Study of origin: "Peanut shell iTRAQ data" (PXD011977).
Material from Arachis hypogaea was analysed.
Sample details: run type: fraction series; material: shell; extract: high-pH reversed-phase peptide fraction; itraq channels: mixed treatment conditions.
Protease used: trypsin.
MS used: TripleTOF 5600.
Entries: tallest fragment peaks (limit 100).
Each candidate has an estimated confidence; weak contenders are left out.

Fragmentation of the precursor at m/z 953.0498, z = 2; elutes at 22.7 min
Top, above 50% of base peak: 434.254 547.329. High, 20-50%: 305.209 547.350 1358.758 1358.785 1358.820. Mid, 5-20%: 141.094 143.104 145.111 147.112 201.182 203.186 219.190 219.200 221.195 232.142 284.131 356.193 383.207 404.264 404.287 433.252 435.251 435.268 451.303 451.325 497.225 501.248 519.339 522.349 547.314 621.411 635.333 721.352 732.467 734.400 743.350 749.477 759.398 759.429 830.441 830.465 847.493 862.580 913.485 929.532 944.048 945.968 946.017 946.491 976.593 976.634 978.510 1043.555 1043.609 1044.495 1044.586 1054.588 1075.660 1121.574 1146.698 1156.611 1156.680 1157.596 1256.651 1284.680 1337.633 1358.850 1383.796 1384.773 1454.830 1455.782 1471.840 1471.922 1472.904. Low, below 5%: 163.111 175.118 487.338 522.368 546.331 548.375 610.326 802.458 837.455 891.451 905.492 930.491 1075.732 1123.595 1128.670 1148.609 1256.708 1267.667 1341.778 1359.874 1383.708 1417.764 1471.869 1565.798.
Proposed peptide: (itraq8)-EIPDAVNIQVAK(itraq8), probability 0.99
Calculated mass: 1904.1192 Da; Error: -17.9 ppm; Share of listed intensity explained: 46%; Bonds covered: 10 of 11; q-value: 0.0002
What each peak is: 305.209 -> cleaved tag | 356.193 -> NIQ internal | 434.254 -> b1 | 435.251 -> b1 13C | 451.325 -> y1 | 497.225 -> PDAVN internal | 519.339 -> a2 | 522.349 -> y2 | 547.329 -> b2 | 621.411 -> y3 | 732.467 -> y4-NH3 | 749.477 -> y4 | 759.429 -> b4 | 802.458 -> a5 | 830.465 -> b5 | 862.580 -> y5 | 929.532 -> b6 | 944.048 -> precursor-H2O²⁺ | 976.593 -> y6 | 1043.555 -> b7 | 1075.660 -> y7 | 1146.698 -> y8 | 1156.680 -> b8 | 1256.708 -> a9 | 1267.667 -> b9-NH3 | 1284.680 -> b9 | 1341.778 -> y10-NH3 | 1358.785 -> y10 | 1383.796 -> b10 | 1454.830 -> b11 | 1471.869 -> y11